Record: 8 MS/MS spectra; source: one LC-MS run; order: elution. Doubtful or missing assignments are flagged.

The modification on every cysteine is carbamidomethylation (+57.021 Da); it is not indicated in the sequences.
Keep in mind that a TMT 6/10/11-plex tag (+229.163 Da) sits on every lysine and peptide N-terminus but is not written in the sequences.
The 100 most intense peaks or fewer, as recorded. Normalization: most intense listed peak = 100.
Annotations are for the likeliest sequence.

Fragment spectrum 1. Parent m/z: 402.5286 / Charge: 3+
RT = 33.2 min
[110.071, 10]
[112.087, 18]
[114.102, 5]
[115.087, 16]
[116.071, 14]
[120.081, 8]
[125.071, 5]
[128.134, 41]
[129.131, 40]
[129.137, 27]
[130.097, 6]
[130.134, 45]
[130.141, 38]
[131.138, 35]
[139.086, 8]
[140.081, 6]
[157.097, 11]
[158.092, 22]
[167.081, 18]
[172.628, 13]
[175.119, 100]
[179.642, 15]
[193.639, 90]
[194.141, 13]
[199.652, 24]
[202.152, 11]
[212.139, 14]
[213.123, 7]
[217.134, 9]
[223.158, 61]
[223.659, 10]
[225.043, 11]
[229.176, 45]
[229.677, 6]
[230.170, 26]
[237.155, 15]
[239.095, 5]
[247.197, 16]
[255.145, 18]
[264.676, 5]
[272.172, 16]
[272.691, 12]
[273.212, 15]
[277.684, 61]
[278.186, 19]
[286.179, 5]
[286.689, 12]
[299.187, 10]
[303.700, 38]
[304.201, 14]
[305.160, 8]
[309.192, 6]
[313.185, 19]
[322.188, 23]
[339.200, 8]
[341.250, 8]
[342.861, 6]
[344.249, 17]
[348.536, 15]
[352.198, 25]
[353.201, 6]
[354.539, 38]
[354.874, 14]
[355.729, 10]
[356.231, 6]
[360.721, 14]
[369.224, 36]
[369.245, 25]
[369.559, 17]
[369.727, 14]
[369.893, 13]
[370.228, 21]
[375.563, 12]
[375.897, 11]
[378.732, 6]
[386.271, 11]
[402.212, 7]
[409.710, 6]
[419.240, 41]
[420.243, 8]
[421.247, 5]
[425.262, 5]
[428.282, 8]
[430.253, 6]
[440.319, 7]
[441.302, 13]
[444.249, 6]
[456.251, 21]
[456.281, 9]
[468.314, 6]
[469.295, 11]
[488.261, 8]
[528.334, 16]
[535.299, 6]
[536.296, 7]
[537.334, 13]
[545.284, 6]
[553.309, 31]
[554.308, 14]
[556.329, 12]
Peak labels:
175.12,y1
322.19,y2
419.24,y3
386.27,b1
193.64,b1(2+)
237.16,b2(2+)
158.09,y1-NH3
305.16,y2-NH3
488.26,y4-H3PO4
456.28,b2-NH3
112.09,imm. R-NH3
120.08,imm. F
230.17,intact tag
128.13,reporter ion
129.13,reporter ion
129.14,reporter ion
130.13,reporter ion
130.14,reporter ion
131.14,reporter ion
194.14,b1(2+) M+1
420.24,y3 M+1
Putative peptide: RSM[+15.9949]S[+79.9663]PFR
ID confidence: 90%
Backbone bonds with an ion: 5 of 6
Order taken from the database: M3-S4

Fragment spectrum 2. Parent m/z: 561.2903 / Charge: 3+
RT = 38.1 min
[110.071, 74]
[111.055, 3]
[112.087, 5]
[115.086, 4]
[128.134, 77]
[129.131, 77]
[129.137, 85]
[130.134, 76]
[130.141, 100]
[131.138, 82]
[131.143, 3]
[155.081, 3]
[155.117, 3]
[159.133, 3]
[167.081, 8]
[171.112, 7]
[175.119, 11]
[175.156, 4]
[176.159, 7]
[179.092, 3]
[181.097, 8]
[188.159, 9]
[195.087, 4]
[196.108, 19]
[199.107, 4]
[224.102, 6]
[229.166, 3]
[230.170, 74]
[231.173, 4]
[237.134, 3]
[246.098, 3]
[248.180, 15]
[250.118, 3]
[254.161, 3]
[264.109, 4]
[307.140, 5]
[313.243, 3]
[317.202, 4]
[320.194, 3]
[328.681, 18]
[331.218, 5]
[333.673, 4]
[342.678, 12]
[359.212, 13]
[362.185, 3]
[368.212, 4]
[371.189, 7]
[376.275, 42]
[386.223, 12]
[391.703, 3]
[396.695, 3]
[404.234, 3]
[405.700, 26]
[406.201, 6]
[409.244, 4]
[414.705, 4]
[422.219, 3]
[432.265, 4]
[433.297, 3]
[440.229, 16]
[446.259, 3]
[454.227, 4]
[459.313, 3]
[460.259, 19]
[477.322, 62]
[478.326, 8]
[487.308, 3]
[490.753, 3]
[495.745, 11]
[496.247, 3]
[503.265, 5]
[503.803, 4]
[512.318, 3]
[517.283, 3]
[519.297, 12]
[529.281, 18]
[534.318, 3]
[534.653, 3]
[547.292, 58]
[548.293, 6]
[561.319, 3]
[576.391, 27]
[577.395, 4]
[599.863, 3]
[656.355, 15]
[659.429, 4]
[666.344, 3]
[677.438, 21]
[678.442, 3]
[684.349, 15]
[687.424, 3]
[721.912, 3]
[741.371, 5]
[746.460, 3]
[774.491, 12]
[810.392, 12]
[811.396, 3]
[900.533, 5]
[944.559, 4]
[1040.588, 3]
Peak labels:
376.28,y1
477.32,y2
576.39,y3
677.44,y4
774.49,y5
359.21,b1
460.26,b2
547.29,b3
684.35,b4
342.68,b4(2+)
741.37,b5
371.19,b5(2+)
459.31,y2-H2O
659.43,y4-H2O
900.53,y7-H3PO4
490.75,y7-H2O(2+)
529.28,b3-H2O
666.34,b4-H2O
333.67,b4-H2O(2+)
362.19,b5-H2O(2+)
810.39,b6-H3PO4
405.70,b6-H3PO4(2+)
454.23,b7-H3PO4(2+)
331.22,a1
432.27,a2
519.30,a3
656.36,a4
171.11,int(PT-CO)
181.10,int(PT-H2O)
195.09,int(HG)
199.11,int(PT)
110.07,imm. H
230.17,intact tag
128.13,reporter ion
129.13,reporter ion
129.14,reporter ion
130.13,reporter ion
130.14,reporter ion
131.14,reporter ion
131.14,reporter ion
231.17,intact tag M+1
406.20,b6-H3PO4(2+) M+1
478.33,y2 M+1
548.29,b3 M+1
577.40,y3 M+1
678.44,y4 M+1
811.40,b6-H3PO4 M+1
Putative peptide: ETSHGS[+79.9663]PTVTK
ID confidence: 99%
Backbone bonds with an ion: 10 of 10
Order taken from the database: none

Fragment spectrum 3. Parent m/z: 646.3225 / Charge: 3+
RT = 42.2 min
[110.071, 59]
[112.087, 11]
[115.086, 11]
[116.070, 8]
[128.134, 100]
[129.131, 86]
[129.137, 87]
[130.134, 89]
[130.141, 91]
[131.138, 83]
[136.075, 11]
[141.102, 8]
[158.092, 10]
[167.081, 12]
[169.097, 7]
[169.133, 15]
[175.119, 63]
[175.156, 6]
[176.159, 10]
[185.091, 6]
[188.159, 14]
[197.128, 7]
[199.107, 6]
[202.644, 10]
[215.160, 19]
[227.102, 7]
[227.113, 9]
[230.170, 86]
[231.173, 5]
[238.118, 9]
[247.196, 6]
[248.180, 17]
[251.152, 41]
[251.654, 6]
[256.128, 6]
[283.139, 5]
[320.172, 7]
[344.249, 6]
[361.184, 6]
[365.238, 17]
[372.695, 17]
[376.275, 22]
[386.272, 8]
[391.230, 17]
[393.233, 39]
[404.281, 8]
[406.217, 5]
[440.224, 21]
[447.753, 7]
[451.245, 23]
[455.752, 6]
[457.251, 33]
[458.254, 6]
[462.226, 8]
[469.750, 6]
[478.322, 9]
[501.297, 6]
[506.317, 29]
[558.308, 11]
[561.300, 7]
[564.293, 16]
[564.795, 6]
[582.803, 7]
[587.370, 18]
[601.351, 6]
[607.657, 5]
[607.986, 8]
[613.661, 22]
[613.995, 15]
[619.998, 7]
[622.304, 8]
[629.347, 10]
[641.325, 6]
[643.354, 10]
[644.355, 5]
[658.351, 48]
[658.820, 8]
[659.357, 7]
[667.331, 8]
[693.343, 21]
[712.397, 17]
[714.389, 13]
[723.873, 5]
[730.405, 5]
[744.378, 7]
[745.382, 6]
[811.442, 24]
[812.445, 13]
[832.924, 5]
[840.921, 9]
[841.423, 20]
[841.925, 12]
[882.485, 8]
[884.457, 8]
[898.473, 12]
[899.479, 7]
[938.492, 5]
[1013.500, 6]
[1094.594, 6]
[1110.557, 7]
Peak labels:
175.12,y1
361.18,y3
462.23,y4
561.30,y5
658.35,y6
451.25,y8(2+)
564.29,y10(2+)
393.23,b1
506.32,b2
158.09,y1-NH3
641.33,y6-NH3
884.46,y8-NH3
1013.50,y9-NH3
1110.56,y10-NH3
667.33,y12-H3PO4(2+)
723.87,y13-H3PO4(2+)
712.40,b4-H3PO4
938.49,b6-H3PO4
469.75,b6-H3PO4(2+)
365.24,a1
478.32,a2
613.66,precursor-H3PO4(3+)
110.07,imm. H
112.09,imm. R-NH3
136.08,imm. Y
230.17,intact tag
128.13,reporter ion
129.13,reporter ion
129.14,reporter ion
130.13,reporter ion
130.14,reporter ion
131.14,reporter ion
231.17,intact tag M+1
564.80,y10(2+) M+1
614.00,precursor-H3PO4(3+) M+1
659.36,y6 M+1
Putative peptide: YLHS[+79.9663]PESRPVTGER
ID confidence: 99%
Backbone bonds with an ion: 9 of 13
Order taken from the database: H3-S4, P5-E6, S7-R8, G12-E13

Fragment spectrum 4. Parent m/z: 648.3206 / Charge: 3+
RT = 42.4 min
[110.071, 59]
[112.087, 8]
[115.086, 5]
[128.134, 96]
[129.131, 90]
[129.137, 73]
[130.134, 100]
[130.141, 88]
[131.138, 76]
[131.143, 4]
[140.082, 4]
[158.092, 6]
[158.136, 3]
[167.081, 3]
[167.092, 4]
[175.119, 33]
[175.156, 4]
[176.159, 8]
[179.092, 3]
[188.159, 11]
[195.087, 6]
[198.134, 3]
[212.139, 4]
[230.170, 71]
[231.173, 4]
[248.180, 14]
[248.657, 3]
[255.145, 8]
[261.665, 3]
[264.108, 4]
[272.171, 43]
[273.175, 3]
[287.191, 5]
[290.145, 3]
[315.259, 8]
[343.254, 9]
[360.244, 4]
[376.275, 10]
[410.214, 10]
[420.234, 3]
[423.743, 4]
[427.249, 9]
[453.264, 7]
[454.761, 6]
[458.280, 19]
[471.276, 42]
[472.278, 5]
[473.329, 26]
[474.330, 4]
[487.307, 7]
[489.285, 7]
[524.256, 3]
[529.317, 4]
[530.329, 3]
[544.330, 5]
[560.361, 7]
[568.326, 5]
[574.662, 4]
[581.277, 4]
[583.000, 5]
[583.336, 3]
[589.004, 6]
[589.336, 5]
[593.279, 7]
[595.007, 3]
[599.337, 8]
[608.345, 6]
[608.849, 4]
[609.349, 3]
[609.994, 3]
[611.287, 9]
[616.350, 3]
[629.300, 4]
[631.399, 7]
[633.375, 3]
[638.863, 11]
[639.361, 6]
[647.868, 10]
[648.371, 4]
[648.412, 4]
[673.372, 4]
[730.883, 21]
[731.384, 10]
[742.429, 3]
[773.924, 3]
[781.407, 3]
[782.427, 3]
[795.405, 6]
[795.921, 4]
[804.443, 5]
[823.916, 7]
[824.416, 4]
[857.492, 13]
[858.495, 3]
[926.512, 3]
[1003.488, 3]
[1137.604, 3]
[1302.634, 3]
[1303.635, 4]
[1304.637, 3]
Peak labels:
376.28,y1
473.33,y2
560.36,y3
631.40,y4
857.49,y6
287.19,b1
272.17,y3-NH3(2+)
742.43,y5-H2O
926.51,y7-H3PO4
638.86,y10-H3PO4(2+)
471.28,b3-H3PO4
568.33,b4-H3PO4
360.24,a2
112.09,imm. R-NH3
230.17,intact tag
128.13,reporter ion
129.13,reporter ion
129.14,reporter ion
130.13,reporter ion
130.14,reporter ion
131.14,reporter ion
131.14,reporter ion
231.17,intact tag M+1
472.28,b3-H3PO4 M+1
474.33,y2 M+1
639.36,y10-H3PO4(2+) M+1
858.50,y6 M+1
Putative peptide: GTT[+79.9663]PPRS[+79.9663]PEASPK
ID confidence: 98%
Backbone bonds with an ion: 6 of 12
Order taken from the database: T2-S7, P8-E9

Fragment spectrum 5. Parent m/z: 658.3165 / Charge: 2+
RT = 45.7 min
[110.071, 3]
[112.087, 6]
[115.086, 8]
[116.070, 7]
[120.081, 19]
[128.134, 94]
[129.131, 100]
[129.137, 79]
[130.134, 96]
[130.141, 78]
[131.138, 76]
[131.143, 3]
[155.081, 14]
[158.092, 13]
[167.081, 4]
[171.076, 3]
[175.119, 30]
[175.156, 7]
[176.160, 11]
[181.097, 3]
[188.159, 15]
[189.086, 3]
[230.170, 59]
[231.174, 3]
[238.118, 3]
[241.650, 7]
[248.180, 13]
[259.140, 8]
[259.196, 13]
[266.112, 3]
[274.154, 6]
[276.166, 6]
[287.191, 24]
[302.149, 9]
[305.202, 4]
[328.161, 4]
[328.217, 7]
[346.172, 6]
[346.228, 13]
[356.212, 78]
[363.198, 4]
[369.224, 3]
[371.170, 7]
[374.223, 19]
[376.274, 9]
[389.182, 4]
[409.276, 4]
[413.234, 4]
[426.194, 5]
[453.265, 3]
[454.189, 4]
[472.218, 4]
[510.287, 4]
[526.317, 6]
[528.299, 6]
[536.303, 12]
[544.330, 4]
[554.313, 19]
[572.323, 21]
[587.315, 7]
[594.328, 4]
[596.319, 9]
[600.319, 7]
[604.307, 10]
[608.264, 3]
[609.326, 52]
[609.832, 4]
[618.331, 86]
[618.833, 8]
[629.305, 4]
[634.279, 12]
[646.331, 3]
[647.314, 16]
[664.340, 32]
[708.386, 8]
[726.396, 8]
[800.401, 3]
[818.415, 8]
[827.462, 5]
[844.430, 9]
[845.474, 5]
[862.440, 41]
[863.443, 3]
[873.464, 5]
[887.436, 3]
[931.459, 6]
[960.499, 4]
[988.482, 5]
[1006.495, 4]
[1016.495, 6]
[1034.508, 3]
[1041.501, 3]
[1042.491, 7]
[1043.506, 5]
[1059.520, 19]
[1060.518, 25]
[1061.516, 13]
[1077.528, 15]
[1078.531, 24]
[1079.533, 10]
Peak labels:
175.12,y1
276.17,y2
363.20,y3
664.34,y6
862.44,y8
287.19,b1
454.19,b2
158.09,y1-NH3
259.14,y2-NH3
346.17,y3-NH3
646.33,y6-H2O
647.31,y6-NH3
844.43,y8-H2O
931.46,y9-H3PO4
356.21,b2-H3PO4
453.27,b3-H3PO4
554.31,b4-H3PO4
634.28,b4-H2O
708.39,b6-H3PO4
259.20,a1
426.19,a2
609.33,precursor-H3PO4(2+)
302.15,int(PGF)
389.18,int(PGFS)
112.09,imm. R-NH3
120.08,imm. F
230.17,intact tag
128.13,reporter ion
129.13,reporter ion
129.14,reporter ion
130.13,reporter ion
130.14,reporter ion
131.14,reporter ion
131.14,reporter ion
231.17,intact tag M+1
609.83,precursor-H3PO4(2+) M+1
863.44,y8 M+1
Putative peptide: GS[+79.9663]PTPGFSTR
ID confidence: 99%
Backbone bonds with an ion: 6 of 9
Order taken from the database: P3-T4, P5-F7

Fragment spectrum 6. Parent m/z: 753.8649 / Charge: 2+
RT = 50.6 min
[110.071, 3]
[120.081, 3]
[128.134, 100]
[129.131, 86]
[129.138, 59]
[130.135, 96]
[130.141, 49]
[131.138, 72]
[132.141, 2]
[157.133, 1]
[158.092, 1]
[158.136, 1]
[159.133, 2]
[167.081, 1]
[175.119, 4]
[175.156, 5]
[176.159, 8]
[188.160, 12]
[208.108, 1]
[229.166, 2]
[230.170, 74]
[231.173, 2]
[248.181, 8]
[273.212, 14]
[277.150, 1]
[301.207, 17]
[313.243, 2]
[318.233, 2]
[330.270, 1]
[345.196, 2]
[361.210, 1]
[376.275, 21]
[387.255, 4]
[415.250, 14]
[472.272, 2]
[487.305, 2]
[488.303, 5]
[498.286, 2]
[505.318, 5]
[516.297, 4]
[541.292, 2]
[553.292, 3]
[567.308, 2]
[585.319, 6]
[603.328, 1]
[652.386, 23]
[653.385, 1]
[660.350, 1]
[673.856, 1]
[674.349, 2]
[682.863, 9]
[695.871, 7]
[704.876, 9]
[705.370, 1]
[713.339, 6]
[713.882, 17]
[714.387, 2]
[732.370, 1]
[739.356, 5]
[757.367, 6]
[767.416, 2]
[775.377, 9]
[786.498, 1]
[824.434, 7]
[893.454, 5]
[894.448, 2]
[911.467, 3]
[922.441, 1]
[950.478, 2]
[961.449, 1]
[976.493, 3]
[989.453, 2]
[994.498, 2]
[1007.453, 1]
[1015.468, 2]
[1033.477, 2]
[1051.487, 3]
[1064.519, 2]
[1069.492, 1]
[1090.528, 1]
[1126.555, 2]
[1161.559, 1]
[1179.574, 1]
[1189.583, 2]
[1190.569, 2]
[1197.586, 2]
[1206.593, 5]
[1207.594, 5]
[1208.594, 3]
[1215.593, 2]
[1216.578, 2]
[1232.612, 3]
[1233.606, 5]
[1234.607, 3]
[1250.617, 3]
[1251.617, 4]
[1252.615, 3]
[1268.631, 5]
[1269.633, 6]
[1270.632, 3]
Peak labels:
376.28,y1
505.32,y2
652.39,y3
767.42,y4
824.43,y5
301.21,b1
415.25,b2
516.30,b3
487.31,y2-H2O
893.45,y6-H3PO4
994.50,y7-H3PO4
498.29,b3-H2O
585.32,b4-H3PO4
757.37,b6-H3PO4
1033.48,b8-H3PO4
273.21,a1
387.26,a2
488.30,a3
704.88,precursor-H3PO4(2+)
120.08,imm. F
230.17,intact tag
128.13,reporter ion
129.13,reporter ion
129.14,reporter ion
130.14,reporter ion
130.14,reporter ion
131.14,reporter ion
132.14,reporter ion M+1
231.17,intact tag M+1
653.39,y3 M+1
Putative peptide: ANTS[+79.9663]GDFEK
ID confidence: 95%
Backbone bonds with an ion: 8 of 8
Order taken from the database: none

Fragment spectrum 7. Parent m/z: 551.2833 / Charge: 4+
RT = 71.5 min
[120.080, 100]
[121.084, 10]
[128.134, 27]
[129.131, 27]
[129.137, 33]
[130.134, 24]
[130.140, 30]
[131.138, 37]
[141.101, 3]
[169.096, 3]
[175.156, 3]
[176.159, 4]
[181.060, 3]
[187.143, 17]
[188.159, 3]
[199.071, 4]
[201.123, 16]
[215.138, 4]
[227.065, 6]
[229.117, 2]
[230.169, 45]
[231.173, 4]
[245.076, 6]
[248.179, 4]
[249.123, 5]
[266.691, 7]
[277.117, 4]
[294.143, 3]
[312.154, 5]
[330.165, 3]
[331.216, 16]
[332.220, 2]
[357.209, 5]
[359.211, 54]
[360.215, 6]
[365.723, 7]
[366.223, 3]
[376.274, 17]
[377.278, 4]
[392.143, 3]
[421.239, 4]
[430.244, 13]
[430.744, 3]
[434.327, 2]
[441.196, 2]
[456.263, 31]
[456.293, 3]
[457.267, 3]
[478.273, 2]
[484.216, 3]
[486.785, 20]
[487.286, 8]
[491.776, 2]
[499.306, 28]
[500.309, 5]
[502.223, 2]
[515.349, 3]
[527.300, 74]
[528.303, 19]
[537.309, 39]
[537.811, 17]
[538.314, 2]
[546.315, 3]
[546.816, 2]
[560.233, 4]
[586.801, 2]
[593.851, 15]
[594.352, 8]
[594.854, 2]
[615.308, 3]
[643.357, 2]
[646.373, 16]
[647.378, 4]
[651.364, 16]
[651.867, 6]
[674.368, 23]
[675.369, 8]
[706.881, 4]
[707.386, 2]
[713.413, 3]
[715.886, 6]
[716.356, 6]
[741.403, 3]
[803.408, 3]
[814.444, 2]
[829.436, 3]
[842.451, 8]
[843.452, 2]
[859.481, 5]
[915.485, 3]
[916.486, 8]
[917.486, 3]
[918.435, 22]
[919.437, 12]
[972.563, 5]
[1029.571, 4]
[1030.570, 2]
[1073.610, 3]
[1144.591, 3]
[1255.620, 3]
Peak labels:
376.27,y1
266.69,y2(2+)
331.22,y3(2+)
615.31,y13(3+)
359.21,b1
456.26,b2
527.30,b3
674.37,b4
803.41,b5
918.44,b6
515.35,y2-NH3
365.72,y4-H3PO4(2+)
859.48,y5-H3PO4
430.24,y5-H3PO4(2+)
972.56,y6-H3PO4
486.79,y6-H3PO4(2+)
1073.61,y7-H3PO4
537.31,y7-H3PO4(2+)
593.85,y8-H3PO4(2+)
651.36,y9-H3PO4(2+)
715.89,y10-H3PO4(2+)
499.31,a3
646.37,a4
141.10,int(PA-CO)
169.10,int(PA)
187.14,int(IT-CO)
201.12,int(DI-CO)
215.14,int(IT)
227.07,int(ED-H2O)
229.12,int(DI)
245.08,int(ED)
249.12,int(FE-CO)
277.12,int(FE)
312.15,int(DIT-H2O)
330.17,int(DIT)
392.14,int(FED)
457.27,int(ITLE)
560.23,int(PAFED)
120.08,imm. F
230.17,intact tag
128.13,reporter ion
129.13,reporter ion
129.14,reporter ion
130.13,reporter ion
130.14,reporter ion
131.14,reporter ion
121.08,imm. F M+1
231.17,intact tag M+1
360.22,b1 M+1
366.22,y4-H3PO4(2+) M+1
377.28,y1 M+1
430.74,y5-H3PO4(2+) M+1
487.29,y6-H3PO4(2+) M+1
500.31,a3 M+1
528.30,b3 M+1
537.81,y7-H3PO4(2+) M+1
538.31,y7-H3PO4(2+) M+2
594.35,y8-H3PO4(2+) M+1
594.85,y8-H3PO4(2+) M+2
647.38,a4 M+1
651.87,y9-H3PO4(2+) M+1
675.37,b4 M+1
919.44,b6 M+1
Putative peptide: EPAFEDITLES[+79.9663]ERK
ID confidence: 99%
Backbone bonds with an ion: 9 of 13
Order taken from the database: I7-S11

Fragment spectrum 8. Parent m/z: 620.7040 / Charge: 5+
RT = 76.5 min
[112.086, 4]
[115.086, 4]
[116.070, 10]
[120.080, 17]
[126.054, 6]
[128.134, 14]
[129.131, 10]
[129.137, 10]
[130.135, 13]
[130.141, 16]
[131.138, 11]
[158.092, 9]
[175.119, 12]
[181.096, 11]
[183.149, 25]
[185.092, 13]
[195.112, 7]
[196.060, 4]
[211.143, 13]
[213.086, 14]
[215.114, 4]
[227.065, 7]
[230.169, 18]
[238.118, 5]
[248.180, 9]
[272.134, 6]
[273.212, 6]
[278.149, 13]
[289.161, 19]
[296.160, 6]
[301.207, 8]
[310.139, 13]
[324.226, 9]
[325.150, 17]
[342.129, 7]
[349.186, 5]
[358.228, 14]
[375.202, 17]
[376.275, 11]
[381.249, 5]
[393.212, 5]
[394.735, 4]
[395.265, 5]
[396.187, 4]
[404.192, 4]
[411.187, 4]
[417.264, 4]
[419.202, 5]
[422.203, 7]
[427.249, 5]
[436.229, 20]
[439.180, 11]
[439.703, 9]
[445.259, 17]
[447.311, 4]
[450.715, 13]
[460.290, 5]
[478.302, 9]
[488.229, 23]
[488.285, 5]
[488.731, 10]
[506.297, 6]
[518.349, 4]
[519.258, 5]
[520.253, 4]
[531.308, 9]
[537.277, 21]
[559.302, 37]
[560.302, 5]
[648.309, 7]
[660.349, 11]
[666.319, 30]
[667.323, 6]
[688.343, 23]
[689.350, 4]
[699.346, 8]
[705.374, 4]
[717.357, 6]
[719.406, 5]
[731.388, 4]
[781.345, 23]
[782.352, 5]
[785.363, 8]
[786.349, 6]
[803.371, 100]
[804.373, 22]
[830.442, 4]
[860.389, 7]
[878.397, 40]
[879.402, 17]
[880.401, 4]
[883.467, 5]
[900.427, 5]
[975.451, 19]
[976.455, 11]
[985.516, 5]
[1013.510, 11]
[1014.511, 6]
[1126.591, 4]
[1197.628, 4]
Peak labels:
175.12,y1
289.16,y3
436.23,y4
537.28,y5
666.32,y6
781.35,y7
878.40,y8
439.70,y8(2+)
975.45,y9
488.23,y9(2+)
301.21,b1
358.23,b2
445.26,b3
559.30,b4
688.34,b5
803.37,b6
900.43,b7
1013.51,b8
1126.59,b9
1197.63,b10
158.09,y1-NH3
215.11,y2-NH3
272.13,y3-NH3
419.20,y4-NH3
520.25,y5-NH3
648.31,y6-H2O
325.15,y6-NH3(2+)
860.39,y8-H2O
427.25,b3-H2O
785.36,b6-H2O
786.35,b6-NH3
273.21,a1
417.26,a3
531.31,a4
660.35,a5
985.52,a8
183.15,int(PI-CO)
185.09,int(PS)
195.11,int(PP)
211.14,int(PI)
213.09,int(DP)
278.15,int(PPT-H2O)
296.16,int(PPT)
310.14,int(PPD)
324.23,int(PIL)
342.13,int(EDP)
393.21,int(PPPT)
395.27,int(PILA)
439.18,int(PPDE)
506.30,int(PPPTI)
112.09,imm. R-NH3
120.08,imm. F
230.17,intact tag
128.13,reporter ion
129.13,reporter ion
129.14,reporter ion
130.14,reporter ion
130.14,reporter ion
131.14,reporter ion
488.73,y9(2+) M+1
560.30,b4 M+1
667.32,y6 M+1
689.35,b5 M+1
782.35,y7 M+1
804.37,b6 M+1
879.40,y8 M+1
880.40,y8 M+2
976.46,y9 M+1
1014.51,b8 M+1
Putative peptide: AGSNEDPILAPSGT[+79.9663]PPPTIPPDETFGGR
ID confidence: 60%
Other possibilities: AGSNEDPILAPS[+79.9663]GTPPPTIPPDETFGGR (20%); AGSNEDPILAPSGTPPPT[+79.9663]IPPDETFGGR (20%)

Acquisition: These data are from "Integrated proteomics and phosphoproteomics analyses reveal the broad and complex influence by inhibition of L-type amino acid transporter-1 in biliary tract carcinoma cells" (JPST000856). Origin (species): Homo sapiens. Sample conditions: strain: KKU-213; material: biliary tract cancer cells; extract: IMAC phosphopeptide enrichment. The proteins were cleaved with trypsin. The mass spectrometer was Q Exactive.